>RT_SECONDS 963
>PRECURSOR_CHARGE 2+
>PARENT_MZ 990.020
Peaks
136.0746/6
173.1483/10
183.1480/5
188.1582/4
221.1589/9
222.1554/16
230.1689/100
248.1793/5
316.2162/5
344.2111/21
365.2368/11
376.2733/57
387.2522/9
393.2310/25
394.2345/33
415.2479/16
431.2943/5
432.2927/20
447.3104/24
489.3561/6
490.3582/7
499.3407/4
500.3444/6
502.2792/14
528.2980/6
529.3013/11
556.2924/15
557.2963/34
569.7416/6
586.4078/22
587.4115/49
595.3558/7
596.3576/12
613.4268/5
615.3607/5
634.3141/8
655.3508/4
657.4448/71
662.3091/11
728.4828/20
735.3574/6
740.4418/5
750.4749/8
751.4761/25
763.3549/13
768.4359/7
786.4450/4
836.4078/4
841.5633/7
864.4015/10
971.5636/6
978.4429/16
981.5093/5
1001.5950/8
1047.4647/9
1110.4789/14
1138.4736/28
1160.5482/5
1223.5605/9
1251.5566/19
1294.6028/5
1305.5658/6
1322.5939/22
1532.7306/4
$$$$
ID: (+229.16)-NASC(+57.02)TTNC(+57.02)LAPLAK(+229.16) (prob. 0.99)
Mods: a TMT 6/10/11-plex tag on the N-terminus, carbamidomethylation on C4, carbamidomethylation on C8 and a TMT 6/10/11-plex tag on K14; Elemental formula: C77[13C]8H145N21[15N]2O26S2; Explained intensity: 56%; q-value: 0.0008; Peptide ends: one end was not made by the enzyme; Order not fixed by the main ion series: P11-L12
Marked peaks:
  230.17 intact tag
  316.22 a(1)
  344.21 b(1)
  376.27 y(1)
  387.25 a(2)
  415.25 b(2)
  447.31 y(2)
  502.28 b(3)
  634.31 a(4)
  657.44 y(4)
  662.31 b(4)
  728.48 y(5)
  735.36 a(5)
  763.35 b(5)
  836.41 a(6)
  841.56 y(6)
  864.40 b(6)
  978.44 b(7)
  981.51 precursor-NH3++
  1001.60 y(7)
  1110.48 a(8)
  1138.47 b(8)
  1223.56 a(9)
  1251.56 b(9)
  1294.60 a(10)
  1305.57 b(10)-NH3
  1322.59 b(10)
  1532.73 b(12)

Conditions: Peptides were generated by digestion with trypsin. Fragmentation used: HCD.